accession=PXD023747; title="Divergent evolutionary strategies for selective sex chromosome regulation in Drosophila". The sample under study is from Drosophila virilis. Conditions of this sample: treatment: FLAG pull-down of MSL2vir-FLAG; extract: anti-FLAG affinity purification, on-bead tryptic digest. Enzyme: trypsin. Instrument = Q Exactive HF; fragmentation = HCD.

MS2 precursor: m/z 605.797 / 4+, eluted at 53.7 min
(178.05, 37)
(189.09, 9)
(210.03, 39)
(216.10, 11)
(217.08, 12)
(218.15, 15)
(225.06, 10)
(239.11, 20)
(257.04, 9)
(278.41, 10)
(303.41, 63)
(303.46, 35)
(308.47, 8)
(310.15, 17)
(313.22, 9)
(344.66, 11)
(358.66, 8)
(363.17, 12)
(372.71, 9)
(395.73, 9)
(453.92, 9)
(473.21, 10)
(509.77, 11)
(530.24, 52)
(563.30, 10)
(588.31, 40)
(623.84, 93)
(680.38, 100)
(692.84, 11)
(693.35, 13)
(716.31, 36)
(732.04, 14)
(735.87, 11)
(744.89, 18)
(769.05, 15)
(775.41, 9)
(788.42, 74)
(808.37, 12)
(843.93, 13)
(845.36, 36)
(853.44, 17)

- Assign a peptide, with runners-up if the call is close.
  THAYGWESELAMEKARDQVAK
Conf.: 99%

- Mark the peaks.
  189.09: int(ES-CO); 217.08: int(ES); 218.15: y2; 239.11: b2; 310.15: b3; 358.66: b6²⁺; 453.92: y12³⁺; 473.21: b4; 530.24: b5; 588.31: y10²⁺; 623.84: y11²⁺; 680.38: y12²⁺; 716.31: b6; 744.89: y13²⁺; 788.42: y14²⁺; 808.37: b14-H2O²⁺; 843.93: y15-H2O²⁺; 845.36: b7

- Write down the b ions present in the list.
  b2, b3, b4, b5, b6 and b7.

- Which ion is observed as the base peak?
  Identity of m/z 680.38: y12²⁺ - the last 12 residues (LAMEKARDQVAK), charge 2+.

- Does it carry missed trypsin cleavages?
  2 skipped, after K14 and R16.

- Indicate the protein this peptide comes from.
  cysteine desulfurase (Dvir\GJ17504, B4LQW5), residues 102 to 122.